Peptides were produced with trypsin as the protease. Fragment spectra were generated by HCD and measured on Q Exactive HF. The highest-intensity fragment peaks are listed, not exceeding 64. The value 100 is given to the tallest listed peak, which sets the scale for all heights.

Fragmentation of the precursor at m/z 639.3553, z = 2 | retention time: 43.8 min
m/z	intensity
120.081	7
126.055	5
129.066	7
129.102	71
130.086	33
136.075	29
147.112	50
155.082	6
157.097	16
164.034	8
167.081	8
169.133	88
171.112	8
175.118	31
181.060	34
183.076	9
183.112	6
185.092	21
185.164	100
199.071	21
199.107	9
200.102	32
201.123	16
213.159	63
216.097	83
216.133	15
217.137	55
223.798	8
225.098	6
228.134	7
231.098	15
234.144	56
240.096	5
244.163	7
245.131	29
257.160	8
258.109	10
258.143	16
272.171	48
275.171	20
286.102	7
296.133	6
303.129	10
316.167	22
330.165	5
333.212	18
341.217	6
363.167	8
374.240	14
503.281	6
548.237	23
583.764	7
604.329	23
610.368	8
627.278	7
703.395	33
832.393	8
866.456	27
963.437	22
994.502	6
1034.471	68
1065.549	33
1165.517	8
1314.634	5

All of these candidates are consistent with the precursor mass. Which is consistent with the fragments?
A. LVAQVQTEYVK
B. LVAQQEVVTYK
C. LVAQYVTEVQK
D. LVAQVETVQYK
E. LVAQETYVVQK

Answer: C
Ion types: b and y; matched: 5 for A, 5 for B, 9 for C, 5 for D and 7 for E.

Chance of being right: 99%
Peak assignments: {"185.16": "a2+", "129.10": "y1-H2O+", "213.16": "b2+", "147.11": "y1+", "703.40": "y6+", "130.09": "y1-NH3+", "1065.55": "y9+", "136.08": "imm(Y)", "866.46": "y7+", "604.33": "y5+", "275.17": "y2+", "258.14": "y2-NH3+", "374.24": "y3+", "363.17": "AQY internal", "257.16": "y2-H2O+", "503.28": "y4+", "330.17": "VTE internal"}